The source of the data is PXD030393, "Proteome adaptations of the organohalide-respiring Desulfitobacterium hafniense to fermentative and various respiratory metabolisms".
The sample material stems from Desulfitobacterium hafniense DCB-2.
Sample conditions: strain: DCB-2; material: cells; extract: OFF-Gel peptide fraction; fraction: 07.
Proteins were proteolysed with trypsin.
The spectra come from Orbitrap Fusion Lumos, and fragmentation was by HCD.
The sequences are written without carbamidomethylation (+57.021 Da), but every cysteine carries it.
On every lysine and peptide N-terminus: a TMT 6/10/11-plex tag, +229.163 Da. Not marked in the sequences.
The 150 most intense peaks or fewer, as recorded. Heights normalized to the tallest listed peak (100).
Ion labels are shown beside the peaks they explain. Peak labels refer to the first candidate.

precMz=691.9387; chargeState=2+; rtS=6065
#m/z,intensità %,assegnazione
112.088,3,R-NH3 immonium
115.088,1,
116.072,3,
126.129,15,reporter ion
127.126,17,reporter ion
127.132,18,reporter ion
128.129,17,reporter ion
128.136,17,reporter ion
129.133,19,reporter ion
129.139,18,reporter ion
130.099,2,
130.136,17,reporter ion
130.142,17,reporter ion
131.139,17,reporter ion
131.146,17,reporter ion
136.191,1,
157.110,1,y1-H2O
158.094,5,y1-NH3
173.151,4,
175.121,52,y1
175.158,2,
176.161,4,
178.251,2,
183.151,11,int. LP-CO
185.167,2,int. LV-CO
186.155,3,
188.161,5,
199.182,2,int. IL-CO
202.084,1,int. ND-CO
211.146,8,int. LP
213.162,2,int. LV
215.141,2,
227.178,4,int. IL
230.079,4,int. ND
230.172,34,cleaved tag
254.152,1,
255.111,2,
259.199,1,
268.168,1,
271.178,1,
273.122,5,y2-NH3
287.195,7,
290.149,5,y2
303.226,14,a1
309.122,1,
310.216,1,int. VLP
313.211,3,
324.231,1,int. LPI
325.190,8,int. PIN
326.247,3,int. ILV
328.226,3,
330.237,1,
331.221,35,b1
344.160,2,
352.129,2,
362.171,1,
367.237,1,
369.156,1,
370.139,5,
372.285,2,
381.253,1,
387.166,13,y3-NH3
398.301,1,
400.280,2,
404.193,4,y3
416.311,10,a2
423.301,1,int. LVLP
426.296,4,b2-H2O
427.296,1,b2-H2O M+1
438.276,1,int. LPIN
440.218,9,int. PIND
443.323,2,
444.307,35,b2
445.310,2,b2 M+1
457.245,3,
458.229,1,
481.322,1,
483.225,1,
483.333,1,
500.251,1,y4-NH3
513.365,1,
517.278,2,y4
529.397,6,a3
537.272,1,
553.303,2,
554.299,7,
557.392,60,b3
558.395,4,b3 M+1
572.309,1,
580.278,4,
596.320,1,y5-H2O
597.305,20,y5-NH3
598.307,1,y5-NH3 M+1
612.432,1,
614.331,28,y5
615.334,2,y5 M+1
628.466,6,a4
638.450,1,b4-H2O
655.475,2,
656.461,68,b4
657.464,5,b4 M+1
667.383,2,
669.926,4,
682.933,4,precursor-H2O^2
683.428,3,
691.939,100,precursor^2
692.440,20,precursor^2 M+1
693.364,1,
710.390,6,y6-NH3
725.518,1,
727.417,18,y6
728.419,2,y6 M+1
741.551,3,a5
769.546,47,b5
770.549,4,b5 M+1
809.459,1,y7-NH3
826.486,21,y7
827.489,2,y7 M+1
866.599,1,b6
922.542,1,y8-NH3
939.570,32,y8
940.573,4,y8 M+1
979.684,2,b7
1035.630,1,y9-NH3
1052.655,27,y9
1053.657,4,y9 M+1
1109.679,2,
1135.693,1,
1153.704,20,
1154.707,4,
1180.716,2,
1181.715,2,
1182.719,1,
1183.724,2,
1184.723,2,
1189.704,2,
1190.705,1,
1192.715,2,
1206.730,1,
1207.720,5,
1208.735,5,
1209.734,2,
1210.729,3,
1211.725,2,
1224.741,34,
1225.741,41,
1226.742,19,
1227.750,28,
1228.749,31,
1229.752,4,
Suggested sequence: TILVLPINDR
Reliability: confident
Alternatives: none
Modified residues: only the fixed ones
Mass error: +9.6 ppm
Cleavages seen: 9 of 9
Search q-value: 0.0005
Source protein: HAD superfamily (Subfamily IIIA) phosphatase, TIGR01668 (Dhaf_3538, B8FQ95)
Position in protein: 134-143
Taxon: Desulfitobacterium hafniense
Measured neutral mass: 1381.863 Da
Cleavage: one end was not made by the enzyme
Order not fixed by the main ion series: none